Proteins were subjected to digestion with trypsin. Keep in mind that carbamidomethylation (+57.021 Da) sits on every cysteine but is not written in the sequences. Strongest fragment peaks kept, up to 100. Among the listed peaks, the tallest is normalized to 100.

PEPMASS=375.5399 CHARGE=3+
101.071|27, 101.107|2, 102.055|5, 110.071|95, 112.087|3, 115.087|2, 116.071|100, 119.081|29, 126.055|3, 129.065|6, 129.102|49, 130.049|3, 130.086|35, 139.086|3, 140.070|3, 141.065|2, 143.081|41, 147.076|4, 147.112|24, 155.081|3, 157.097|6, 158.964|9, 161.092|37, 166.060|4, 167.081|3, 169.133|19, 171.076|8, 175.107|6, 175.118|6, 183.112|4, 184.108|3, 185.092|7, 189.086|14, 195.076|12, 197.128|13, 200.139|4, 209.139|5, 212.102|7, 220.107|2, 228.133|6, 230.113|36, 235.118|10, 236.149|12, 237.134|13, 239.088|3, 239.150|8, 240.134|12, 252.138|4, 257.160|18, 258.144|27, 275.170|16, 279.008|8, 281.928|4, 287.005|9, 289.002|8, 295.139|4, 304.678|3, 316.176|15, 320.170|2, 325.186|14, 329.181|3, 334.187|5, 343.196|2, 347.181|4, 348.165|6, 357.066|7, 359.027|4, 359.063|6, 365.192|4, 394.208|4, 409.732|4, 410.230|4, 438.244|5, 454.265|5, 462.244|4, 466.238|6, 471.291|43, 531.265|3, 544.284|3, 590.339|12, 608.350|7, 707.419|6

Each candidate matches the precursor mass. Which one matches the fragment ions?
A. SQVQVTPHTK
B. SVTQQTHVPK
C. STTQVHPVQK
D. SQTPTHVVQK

Answer: C (STTQVHPVQK). Per candidate, the matched b and y ions number 1 for A, 1 for B, 8 for C and 2 for D.

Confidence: very high
Fragment ions:
y1: 147.11
y2: 275.17
y4: 471.29
y4²⁺: 236.15
y5: 608.35
y5²⁺: 304.68
y6: 707.42
b2: 189.09
y1-H2O: 129.10
y1-NH3: 130.09
y2-H2O: 257.16
y2-NH3: 258.14
y4-NH3: 454.27
y7-NH3²⁺: 409.73
b2-H2O: 171.08
a2: 161.09
int PVQ: 325.19
int TQV: 329.18
int VHP: 334.19
int QVH: 365.19
int QVHP: 462.24
int TQVH: 466.24
imm. Q: 101.07
imm. K: 101.11
imm. H: 110.07
y7-NH3²⁺ isotope: 410.23